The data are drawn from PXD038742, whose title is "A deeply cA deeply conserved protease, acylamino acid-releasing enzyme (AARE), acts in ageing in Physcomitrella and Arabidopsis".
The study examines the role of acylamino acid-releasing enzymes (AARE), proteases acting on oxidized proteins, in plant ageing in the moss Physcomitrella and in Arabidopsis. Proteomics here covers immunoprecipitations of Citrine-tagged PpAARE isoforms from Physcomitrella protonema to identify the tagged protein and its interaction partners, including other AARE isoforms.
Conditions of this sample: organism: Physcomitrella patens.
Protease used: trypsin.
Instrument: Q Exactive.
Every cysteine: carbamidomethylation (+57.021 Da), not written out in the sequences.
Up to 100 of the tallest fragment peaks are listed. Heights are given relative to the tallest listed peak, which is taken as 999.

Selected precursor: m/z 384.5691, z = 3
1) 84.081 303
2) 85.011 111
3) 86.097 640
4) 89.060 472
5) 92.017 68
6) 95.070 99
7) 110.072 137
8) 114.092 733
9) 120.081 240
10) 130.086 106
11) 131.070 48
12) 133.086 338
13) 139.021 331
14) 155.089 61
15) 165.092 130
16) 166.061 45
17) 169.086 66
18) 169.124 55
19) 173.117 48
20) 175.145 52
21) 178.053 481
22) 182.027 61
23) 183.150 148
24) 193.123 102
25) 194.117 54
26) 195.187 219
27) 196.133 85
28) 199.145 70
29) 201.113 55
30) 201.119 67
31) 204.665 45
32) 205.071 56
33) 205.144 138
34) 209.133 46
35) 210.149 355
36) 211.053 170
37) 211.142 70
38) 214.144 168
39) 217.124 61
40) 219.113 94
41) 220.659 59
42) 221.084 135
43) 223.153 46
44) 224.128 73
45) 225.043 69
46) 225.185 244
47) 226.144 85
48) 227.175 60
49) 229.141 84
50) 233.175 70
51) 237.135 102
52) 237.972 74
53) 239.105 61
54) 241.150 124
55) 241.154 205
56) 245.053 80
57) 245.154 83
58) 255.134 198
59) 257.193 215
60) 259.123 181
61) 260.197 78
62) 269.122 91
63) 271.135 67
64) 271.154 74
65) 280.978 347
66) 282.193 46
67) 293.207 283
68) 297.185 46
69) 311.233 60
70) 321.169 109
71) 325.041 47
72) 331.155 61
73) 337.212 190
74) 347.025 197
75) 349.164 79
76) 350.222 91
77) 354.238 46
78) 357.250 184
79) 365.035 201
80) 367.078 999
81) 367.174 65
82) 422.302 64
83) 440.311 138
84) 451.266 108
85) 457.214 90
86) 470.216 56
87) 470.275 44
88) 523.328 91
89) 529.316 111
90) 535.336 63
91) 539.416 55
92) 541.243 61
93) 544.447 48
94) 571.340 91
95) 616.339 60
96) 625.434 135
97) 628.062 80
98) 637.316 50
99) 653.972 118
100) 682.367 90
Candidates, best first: {"IVHFANLPLK": "90%"}
Modifications: none
Formula: C56H90N14O12
Calculated mass: 1150.6863 Da
Mass error: -0.7 ppm
Explained peaks: 84.08 is imm. K-NH3, 86.10 is imm. L/I, 110.07 is imm. H, 120.08 is imm. F, 130.09 is y1-NH3, 260.20 is y2, 350.22 is b3, 357.25 is y3, 470.28 is y8++, 682.37 is b6